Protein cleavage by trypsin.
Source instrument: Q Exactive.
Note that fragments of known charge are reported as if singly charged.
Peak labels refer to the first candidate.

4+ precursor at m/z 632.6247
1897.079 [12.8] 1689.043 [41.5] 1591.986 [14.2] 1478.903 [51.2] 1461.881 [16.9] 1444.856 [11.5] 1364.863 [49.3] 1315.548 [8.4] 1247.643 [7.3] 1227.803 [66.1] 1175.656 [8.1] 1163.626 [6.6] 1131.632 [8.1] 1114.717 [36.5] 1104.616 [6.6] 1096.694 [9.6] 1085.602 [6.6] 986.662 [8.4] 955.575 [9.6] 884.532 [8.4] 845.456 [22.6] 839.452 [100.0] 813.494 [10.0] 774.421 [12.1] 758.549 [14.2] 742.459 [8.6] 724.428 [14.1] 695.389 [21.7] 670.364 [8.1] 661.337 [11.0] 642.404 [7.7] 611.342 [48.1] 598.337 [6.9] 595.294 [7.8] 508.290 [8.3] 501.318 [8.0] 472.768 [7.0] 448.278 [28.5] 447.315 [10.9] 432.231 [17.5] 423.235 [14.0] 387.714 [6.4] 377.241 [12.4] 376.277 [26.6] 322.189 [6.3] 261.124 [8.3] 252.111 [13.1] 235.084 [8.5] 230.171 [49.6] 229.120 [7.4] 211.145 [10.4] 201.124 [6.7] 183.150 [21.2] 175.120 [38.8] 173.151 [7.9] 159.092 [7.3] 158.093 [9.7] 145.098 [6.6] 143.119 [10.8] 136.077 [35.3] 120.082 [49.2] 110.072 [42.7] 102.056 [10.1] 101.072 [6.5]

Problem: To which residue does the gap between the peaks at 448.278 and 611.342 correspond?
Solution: The step is 163.064; tyrosine (Y) has residue mass 163.063 and matches it.

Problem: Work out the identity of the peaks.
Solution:
101.072: imm(Q)
102.056: imm(E)
110.072: imm(H)
120.082: imm(F)
136.077: imm(Y)
158.093: y1-NH3
175.120: y1
183.150: int. PL-CO
201.124: int. LD-CO
211.145: int. PL
229.120: int. LD
230.171: cleaved tag
252.111: int. NH
377.241: b1
448.278: b2
611.342: b3
724.428: b4
758.549: y4
839.452: b5
986.662: y6
1114.717: y7
1163.626: b8
1227.803: y8
1364.863: y9
1461.881: y10-NH3
1478.903: y10
1591.986: y11
1689.043: y12

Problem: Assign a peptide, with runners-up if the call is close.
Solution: [+229.1629]-FAYLDPLNHLQVELLK[+229.1629]R (confidence 99%)

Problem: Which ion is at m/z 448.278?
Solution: Peak m/z 448.278 -> b2: the first 2 residues (FA), charge 1+.